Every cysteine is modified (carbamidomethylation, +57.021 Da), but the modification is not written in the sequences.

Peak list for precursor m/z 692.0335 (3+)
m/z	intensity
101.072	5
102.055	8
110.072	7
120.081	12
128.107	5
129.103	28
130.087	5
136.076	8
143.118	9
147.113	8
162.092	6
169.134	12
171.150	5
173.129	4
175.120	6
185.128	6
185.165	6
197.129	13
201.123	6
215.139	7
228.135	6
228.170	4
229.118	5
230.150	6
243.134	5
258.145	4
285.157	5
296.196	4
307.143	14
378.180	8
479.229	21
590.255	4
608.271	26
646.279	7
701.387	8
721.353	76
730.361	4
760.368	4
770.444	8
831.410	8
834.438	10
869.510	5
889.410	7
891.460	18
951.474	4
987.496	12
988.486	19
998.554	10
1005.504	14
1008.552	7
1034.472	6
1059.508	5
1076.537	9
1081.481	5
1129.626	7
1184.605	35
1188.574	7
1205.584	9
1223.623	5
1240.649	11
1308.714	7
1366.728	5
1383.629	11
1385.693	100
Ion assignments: 102.055 -> Imm-E, 129.103 -> y1-H2O, 130.087 -> y1-NH3, 147.113 -> y1, 201.123 -> internal EV-CO, 215.139 -> internal LE-CO, 228.135 -> internal LN, 228.170 -> b2, 229.118 -> internal EV, 230.150 -> internal KE-CO, 243.134 -> internal LE, 258.145 -> internal KE, 285.157 -> internal NGI, 307.143 -> y2, 378.180 -> y3, 479.229 -> y4, 590.255 -> y5-H2O, 608.271 -> y5, 721.353 -> y6, 770.444 -> b7, 834.438 -> y7, 869.510 -> b8, 891.460 -> y8, 987.496 -> y9-H2O, 988.486 -> y9-NH3, 998.554 -> b9, 1005.504 -> y9, 1059.508 -> y10-NH3, 1076.537 -> y10, 1205.584 -> y11, 1223.623 -> b12-NH3, 1240.649 -> b12
Call: VKEVLNSVEANGILETACK (almost certain)
Formula: C88H152N24O31S; Error: +0.5 ppm; Cleavages seen: 13 of 18; Stretches of unproven order: V1-K2, E3-S7

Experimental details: The sample under study is from Gallus gallus. Recorded for this sample: material: mitotic chromosome scaffold; silac mix: SMC2 on versus SMC2 off. Proteins were proteolysed with trypsin. Instrument: LTQ Orbitrap Velos.